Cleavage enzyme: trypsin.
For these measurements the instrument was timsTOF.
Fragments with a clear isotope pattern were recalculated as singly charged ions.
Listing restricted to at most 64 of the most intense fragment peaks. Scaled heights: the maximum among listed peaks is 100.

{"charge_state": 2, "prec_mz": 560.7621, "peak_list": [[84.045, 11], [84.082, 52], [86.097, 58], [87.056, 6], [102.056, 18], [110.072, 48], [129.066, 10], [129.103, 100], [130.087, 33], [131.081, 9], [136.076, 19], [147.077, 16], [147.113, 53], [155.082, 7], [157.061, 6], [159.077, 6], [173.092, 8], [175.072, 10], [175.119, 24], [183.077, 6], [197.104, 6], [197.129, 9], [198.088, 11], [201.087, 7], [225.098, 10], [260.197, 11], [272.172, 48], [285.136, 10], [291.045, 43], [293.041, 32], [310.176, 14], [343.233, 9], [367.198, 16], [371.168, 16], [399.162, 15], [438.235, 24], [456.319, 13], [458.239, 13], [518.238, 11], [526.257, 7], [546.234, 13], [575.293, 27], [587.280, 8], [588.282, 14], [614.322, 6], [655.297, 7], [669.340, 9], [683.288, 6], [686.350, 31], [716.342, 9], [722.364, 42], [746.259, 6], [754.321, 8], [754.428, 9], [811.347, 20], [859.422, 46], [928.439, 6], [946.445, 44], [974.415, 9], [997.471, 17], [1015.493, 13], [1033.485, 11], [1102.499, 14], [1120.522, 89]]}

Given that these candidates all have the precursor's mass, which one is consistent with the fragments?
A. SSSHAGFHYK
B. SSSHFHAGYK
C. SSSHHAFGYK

B fits best.

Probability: 99%
Matched peaks:
y(1): 147.113
y(2): 310.176
y(3): 367.198
y(4): 438.235
y(5): 575.293
y(6): 722.364
y(7): 859.422
y(8): 946.445
y(9): 1033.485
b(2): 175.072
b(4): 399.162
b(5): 546.234
b(6): 683.288
b(7): 754.321
b(8): 811.347
b(9): 974.415
y(1)-H2O: 129.103
y(1)-NH3: 130.087
y(8)-H2O: 928.439
b(2)-H2O: 157.061
a(2): 147.077
a(4): 371.168
a(5): 518.238
a(6): 655.297
parent: 1120.522
imm(K-NH3): 84.082
imm(H): 110.072
imm(Y): 136.076